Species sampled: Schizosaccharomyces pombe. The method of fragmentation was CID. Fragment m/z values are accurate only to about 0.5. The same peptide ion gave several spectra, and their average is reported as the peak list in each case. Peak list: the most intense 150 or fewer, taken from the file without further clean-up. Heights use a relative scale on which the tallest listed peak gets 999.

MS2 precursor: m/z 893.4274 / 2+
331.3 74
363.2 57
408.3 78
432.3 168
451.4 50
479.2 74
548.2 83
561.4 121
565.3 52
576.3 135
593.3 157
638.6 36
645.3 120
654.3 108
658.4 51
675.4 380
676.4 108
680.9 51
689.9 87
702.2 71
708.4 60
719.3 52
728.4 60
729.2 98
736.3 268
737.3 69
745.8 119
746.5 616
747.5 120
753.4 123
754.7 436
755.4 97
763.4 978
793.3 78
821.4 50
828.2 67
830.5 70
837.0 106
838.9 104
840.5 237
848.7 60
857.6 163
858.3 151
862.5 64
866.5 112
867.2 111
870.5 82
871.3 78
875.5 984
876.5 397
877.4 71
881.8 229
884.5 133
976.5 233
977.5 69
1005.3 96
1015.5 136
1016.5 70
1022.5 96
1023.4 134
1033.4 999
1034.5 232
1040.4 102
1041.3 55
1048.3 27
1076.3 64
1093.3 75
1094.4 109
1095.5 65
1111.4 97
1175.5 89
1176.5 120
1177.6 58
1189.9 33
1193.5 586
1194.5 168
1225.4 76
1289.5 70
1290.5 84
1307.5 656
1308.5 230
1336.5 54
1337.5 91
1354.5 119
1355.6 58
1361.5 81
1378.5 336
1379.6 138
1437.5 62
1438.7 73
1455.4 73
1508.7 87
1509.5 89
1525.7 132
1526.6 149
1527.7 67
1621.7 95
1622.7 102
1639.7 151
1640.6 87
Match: IFFANC(+57.02)GTEANETALK
Posterior probability: 99%
Modifications: carbamidomethylation on C6
Monoisotopic mass: 1784.8403 Da
Protein match: Probable acetylornithine aminotransferase, mitochondrial (arg1, O74548)
Protein's organism: Schizosaccharomyces pombe
Assigned peaks: y3 331.3 | b3 408.3 | y4 432.3 | b4 479.2 | y5 561.4 | a5 565.3 | b5-NH3 576.3 | b5 593.3 | y12 2+ 654.3 | y6-NH3 658.4 | y6 675.4 | y6 13C 676.4 | y13 2+ 689.9 | y7-H2O 728.4 | b6-NH3 736.3 | b6-NH3 13C 737.3 | y7 746.5 | y7 13C 747.5 | b6 753.4 | y14 2+ 763.4 | b7-NH3 793.3 | y15 2+ 837.0 | y8 875.5 | y8 13C 876.5 | parent-H2O 2+ 884.5 | y9 976.5 | y9 13C 977.5 | y10-H2O 1015.5 | b9-H2O 1022.5 | b9-NH3 1023.4 | y10 1033.4 | y10 13C 1034.5 | b9 1040.4 | b9 13C 1041.3 | b10-NH3 1094.4 | b10-NH3 13C 1095.5 | b10 1111.4 | y11-H2O 1175.5 | y11-NH3 1176.5 | y11-NH3 13C 1177.6 | y11 1193.5 | y11 13C 1194.5 | b11 1225.4 | y12-H2O 1289.5 | y12-NH3 1290.5 | y12 1307.5 | y12 13C 1308.5 | b12-H2O 1336.5 | b12-NH3 1337.5 | b12 1354.5 | b12 13C 1355.6 | y13 1378.5 | y13 13C 1379.6 | b13-H2O 1437.5 | b13-NH3 1438.7 | b14-H2O or y14-NH3 1508.7 | y14 1525.7 | b14 1526.6 | b14 13C 1527.7 | b15-H2O 1621.7 | b15 1639.7 | b15 13C 1640.6